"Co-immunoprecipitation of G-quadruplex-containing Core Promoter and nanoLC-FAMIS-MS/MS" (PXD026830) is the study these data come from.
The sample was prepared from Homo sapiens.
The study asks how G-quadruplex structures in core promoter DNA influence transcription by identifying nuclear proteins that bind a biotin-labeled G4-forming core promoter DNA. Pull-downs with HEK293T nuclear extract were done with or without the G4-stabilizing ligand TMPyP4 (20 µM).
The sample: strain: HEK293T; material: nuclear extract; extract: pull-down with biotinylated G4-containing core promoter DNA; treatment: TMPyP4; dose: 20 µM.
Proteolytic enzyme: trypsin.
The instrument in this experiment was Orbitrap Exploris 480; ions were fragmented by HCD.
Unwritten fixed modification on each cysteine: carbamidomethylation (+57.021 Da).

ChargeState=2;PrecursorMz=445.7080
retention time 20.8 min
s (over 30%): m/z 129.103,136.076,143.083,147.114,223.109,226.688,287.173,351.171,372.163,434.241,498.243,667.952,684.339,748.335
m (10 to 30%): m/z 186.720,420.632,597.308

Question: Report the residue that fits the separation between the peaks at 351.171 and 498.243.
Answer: The interval measures 147.072 and matches phenylalanine (F), residue mass 147.068.

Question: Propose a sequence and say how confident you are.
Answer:
#1 AASYFGM[Oxidation]K | 0.99

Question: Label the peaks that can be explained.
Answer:
* 147.11 = y1
* 351.17 = y3
* 498.24 = y4
* 748.34 = y6
* 143.08 = b2
* 129.10 = y1-H2O
* 287.17 = y3-CH4SO
* 434.24 = y4-CH4SO
* 597.31 = y5-CH4SO
* 684.34 = y6-CH4SO
* 136.08 = imm(Y)

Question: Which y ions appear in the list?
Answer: y1, y3, y4 and y6.